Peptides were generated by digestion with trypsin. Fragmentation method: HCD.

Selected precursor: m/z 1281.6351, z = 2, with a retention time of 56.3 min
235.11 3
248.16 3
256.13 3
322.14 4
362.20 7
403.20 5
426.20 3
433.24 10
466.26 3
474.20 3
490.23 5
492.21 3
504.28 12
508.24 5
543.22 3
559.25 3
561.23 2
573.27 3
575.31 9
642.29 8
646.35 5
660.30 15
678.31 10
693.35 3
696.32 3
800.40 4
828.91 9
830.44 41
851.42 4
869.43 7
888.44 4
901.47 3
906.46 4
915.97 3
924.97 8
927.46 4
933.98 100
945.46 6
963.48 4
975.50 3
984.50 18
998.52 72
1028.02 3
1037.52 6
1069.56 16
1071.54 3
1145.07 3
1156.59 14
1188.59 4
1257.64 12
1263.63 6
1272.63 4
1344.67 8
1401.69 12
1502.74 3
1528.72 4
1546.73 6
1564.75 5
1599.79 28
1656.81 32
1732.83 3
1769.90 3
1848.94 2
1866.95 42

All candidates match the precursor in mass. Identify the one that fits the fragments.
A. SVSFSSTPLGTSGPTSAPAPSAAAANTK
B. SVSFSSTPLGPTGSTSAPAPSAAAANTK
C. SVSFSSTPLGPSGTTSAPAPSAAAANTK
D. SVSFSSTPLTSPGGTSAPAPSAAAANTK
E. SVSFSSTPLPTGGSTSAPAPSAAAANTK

B. Matches among the b and y ions: 30 for A, 33 for B, 31 for C, 27 for D and 29 for E.

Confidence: 0.99
Annotated peaks: SF internal 235.11; y2 248.16; b3-H2O 256.13; SFS internal 322.14; y3 362.20; b4-H2O 403.20; y4 433.24; PLGPT internal 466.26; b5-H2O 490.23; y5 504.28; b5 508.24; y6 575.31; y7 646.35; b7-H2O 678.31; b7 696.32; y18²⁺ 800.40; y19²⁺ 828.91; y9 830.44; b9-H2O 888.44; y10 901.47; b9 906.46; y21-H2O²⁺ 924.97; y21²⁺ 933.98; b10-H2O 945.46; b10 963.48; y22-H2O²⁺ 975.50; y22²⁺ 984.50; y11 998.52; y23²⁺ 1028.02; y12 1069.56; y24²⁺ 1071.54; y25²⁺ 1145.07; y13 1156.59; y26²⁺ 1188.59; y14 1257.64; prec-H2O²⁺ 1272.63; y15 1344.67; y16 1401.69; y17 1502.74; b17-H2O 1546.73; b17 1564.75; y18 1599.79; y19 1656.81; b19 1732.83; y20 1769.90; y21-H2O 1848.94; y21 1866.95